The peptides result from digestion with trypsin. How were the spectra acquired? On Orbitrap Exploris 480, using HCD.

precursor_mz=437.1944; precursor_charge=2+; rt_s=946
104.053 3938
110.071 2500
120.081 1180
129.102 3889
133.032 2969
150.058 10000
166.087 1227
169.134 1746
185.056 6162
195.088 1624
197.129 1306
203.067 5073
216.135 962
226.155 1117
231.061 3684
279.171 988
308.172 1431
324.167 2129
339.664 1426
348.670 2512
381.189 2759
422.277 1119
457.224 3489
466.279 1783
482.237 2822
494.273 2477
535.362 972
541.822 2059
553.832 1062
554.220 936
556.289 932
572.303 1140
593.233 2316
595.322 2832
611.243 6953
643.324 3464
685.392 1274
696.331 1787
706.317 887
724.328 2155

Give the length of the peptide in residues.
Length: 8 residues.

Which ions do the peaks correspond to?
104.053 [immonium M] | 110.071 [immonium H] | 150.058 [y(1)] | 195.088 [internal HG] | 203.067 [a(2)] | 231.061 [b(2)] | 308.172 [internal HGI] | 324.167 [internal SVH] | 381.189 [internal SVHG] | 457.224 [y(4)] | 554.220 [b(5)] | 556.289 [y(5)] | 593.233 [b(6)-H2O] | 611.243 [b(6)] | 643.324 [y(6)] | 696.331 [a(7)] | 706.317 [b(7)-H2O] | 724.328 [b(7)]

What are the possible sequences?
DDSVHGIM
Confidence in the match: 99%
Runners-up: none in contention

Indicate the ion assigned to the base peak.
What appears at m/z 150.058 is y(1), namely the last residue (M), charge 1+.

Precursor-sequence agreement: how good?
Calculated m/z: 437.1922; error: +5.1 ppm.

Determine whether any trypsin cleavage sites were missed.
It has none.